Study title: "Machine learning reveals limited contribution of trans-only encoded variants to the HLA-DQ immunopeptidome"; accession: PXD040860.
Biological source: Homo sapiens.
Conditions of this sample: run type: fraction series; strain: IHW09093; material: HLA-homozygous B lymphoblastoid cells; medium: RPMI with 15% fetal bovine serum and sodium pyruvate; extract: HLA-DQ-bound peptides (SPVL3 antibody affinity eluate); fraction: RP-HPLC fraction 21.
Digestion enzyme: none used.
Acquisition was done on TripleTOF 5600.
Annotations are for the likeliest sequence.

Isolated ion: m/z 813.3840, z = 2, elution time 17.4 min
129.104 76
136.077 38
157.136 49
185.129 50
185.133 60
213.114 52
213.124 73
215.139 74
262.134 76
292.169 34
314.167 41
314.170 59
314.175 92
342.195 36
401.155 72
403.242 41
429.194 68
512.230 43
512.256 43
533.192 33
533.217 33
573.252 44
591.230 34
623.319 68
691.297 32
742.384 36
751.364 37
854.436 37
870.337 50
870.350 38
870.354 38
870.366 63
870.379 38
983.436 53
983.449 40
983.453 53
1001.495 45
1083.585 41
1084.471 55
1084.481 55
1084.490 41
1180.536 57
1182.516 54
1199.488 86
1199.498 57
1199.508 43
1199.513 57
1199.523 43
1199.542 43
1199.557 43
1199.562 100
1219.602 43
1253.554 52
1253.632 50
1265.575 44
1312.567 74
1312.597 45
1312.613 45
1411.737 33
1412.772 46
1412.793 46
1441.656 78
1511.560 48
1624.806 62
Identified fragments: 512.230 = y4; 870.350 = y7; 983.436 = y8; 1084.481 = y9; 1199.508 = y10; 1312.597 = y11; 1441.656 = y12; 185.129 = b2; 314.170 = b3; 157.136 = a2; 429.194 = int. AELD; 136.077 = immonium Y
Candidate peptides:
* IAELDTLNEDSYKD, 0.99
Modified residues: none
Elemental formula: C69H108N16O29
Error: +4.1 ppm
Intensity explained: 19%
Backbone bonds with an ion: 7 of 13
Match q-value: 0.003
Neutral mass: 1624.753 Da